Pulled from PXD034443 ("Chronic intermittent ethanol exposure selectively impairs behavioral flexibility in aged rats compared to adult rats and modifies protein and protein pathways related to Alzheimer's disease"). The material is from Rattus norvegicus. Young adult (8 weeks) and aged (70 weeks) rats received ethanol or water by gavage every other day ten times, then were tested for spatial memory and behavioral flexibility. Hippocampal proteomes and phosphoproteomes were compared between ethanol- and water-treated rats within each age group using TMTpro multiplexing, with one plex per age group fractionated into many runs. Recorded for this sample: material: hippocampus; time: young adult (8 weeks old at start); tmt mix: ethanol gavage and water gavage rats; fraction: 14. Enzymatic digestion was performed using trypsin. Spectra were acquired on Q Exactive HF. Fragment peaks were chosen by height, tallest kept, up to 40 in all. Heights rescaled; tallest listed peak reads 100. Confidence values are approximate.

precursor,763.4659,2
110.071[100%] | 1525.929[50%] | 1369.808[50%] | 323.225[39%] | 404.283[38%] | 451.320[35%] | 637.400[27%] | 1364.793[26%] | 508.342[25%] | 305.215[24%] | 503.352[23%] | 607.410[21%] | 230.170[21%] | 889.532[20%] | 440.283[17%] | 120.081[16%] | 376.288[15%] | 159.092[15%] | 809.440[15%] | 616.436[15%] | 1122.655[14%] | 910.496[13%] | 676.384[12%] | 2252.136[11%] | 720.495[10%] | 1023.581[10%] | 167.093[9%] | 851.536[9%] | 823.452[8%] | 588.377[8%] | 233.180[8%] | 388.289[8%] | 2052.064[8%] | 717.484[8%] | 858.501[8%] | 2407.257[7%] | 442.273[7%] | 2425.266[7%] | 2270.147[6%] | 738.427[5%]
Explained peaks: 451.320 = y1 | 637.400 = y2 | 910.496 = y5 | 1023.581 = y6 | 1122.655 = y7 | 404.283 = b1 | 503.352 = b2 | 616.436 = b3 | 717.484 = b4 | 889.532 = b6 | 376.288 = a1 | 1525.929 = precursor | 159.092 = immonium W | 305.215 = tag ion
Ranking:
- [TMTpro]-VVLTGDWK[TMTpro] (99%)
Error: +0.7 ppm | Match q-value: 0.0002 | Precursor neutral mass: 1524.917 Da | Stretches of unproven order: G5-D6